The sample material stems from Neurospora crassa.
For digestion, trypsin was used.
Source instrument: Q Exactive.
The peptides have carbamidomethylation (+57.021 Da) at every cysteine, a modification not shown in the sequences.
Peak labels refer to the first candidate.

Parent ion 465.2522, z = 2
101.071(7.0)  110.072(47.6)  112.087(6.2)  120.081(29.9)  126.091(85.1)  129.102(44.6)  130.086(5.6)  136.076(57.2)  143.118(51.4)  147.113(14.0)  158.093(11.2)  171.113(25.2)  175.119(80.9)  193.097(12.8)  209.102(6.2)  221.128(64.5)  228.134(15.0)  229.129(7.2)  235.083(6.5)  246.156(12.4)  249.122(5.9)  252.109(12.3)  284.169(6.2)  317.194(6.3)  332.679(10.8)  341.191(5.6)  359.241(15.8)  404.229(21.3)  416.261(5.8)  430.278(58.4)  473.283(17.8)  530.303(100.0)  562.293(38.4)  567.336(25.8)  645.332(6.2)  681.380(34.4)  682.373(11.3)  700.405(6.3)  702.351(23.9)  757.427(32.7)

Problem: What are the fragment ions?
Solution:
- y1 +R, 175.12
- y2 +A, 246.16
- y3 +I, 359.24
- y4 +A, 430.28
- y5 +H, 567.34
- y5^2, 284.17
- y6 +N, 681.38
- y6^2, 341.19
- b2 +TF, 249.12
- y1-17, 158.09
- y2-17, 229.13
- y6-17^2, 332.68
- a2, 221.13
- int(HA), 209.10
- int(NH), 252.11
- Imm-H, 110.07
- Imm-R-17, 112.09
- Imm-F, 120.08

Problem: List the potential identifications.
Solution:
1. TFNHAIAR (prob. 99%)

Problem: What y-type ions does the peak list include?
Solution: y1, y2, y3, y4, y5 and y6.